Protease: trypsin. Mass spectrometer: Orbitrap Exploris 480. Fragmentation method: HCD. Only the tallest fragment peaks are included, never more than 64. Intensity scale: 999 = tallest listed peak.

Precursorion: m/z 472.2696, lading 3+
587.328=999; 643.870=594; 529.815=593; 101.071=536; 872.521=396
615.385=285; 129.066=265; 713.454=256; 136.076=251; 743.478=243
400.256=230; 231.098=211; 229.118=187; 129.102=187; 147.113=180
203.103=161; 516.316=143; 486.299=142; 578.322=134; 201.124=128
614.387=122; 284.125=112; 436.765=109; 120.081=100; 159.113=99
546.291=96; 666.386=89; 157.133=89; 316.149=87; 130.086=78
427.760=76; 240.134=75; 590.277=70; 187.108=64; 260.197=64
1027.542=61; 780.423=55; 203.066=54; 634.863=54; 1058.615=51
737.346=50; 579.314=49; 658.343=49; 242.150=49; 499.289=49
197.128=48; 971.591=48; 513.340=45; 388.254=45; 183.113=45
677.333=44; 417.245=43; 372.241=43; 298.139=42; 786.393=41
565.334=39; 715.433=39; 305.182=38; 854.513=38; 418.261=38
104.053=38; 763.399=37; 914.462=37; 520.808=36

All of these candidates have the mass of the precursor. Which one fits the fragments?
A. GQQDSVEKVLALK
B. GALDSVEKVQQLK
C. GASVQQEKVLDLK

Selected: B, GALDSVEKVQQLK. A count of matched b and y ions gives 2 for A, 18 for B and 4 for C.

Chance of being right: 99%
Labelled peaks:
a2+ 101.071
b2+ 129.066
y1-H2O+ 129.102
y1-NH3+ 130.086
y1+ 147.113
int(SV-CO) 159.113
int(SV) 187.108
int(LD-CO) 201.124
int(DS) 203.066
int(LD) 229.118
b3+ 242.150
y2+ 260.197
int(LDS-H2O) 298.139
int(LDS) 316.149
y6++ 372.241
y3+ 388.254
y7-H2O++ 427.760
y7++ 436.765
y8++ 486.299
y4-NH3+ 499.289
y4+ 516.316
y9-H2O++ 520.808
y9++ 529.815
y10-H2O++ 578.322
y10++ 587.328
y5+ 615.385
y11-H2O++ 634.863
y11++ 643.870
y6+ 743.478
y7-H2O+ 854.513
y7+ 872.521
y8+ 971.591
b10+ 1027.542
y9+ 1058.615